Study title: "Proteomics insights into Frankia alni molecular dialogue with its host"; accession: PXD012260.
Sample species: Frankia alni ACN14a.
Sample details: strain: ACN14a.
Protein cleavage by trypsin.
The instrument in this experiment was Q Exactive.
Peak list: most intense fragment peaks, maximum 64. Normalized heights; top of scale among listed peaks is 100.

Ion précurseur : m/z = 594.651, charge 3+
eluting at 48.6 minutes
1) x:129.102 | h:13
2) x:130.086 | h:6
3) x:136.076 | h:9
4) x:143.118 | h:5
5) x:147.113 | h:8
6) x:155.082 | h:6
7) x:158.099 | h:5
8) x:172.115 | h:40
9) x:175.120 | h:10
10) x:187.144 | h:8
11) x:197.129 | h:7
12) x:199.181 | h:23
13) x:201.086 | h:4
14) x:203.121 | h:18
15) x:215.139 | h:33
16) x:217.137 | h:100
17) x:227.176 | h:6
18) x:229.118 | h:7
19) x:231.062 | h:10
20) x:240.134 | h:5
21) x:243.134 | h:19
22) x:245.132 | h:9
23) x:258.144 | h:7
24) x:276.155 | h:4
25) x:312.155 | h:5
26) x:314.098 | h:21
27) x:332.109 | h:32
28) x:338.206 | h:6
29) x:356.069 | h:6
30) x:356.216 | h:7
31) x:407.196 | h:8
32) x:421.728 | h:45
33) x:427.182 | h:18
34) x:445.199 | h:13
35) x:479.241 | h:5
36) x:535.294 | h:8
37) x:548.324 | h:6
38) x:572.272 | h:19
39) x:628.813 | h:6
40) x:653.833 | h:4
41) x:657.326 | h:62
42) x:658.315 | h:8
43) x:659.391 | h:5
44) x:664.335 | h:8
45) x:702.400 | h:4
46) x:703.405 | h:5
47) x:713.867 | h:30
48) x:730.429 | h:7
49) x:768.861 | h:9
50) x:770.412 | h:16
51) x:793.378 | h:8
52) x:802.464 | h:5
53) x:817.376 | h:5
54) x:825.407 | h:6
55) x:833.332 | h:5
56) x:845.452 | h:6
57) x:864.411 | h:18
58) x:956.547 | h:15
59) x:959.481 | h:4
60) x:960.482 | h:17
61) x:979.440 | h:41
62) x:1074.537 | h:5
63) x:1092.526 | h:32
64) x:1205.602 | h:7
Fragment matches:
y1: 175.120
y7++: 421.728
y8++: 479.241
y10++: 572.272
y11++: 628.813
y12++: 657.326
y13++: 713.867
y14++: 770.412
b2: 243.134
b3: 356.216
b3-H2O: 338.206
a2: 215.139
Match: ELLIGIGEDPDREGLR (confidence 99%)
Modified residues: none
Elemental formula: C76H128N22O27
Calculated monoisotopic mass: 1780.9319 Da
Intensity explained: 29%
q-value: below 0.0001
Protein: GTP cyclohydrolase 1 (folE2, Q0RBH4)
Measured neutral mass: 1780.931 Da
Probably co-isolated: MIDDTLLDAEEKMEK/3 at m/z 594.28, with y1 147.113, b2 245.132, y2 276.155, y3 407.196, y4 535.294, y5 664.335, y6 793.378, y7 864.411, y8 979.440, y9 1092.526, y10 1205.602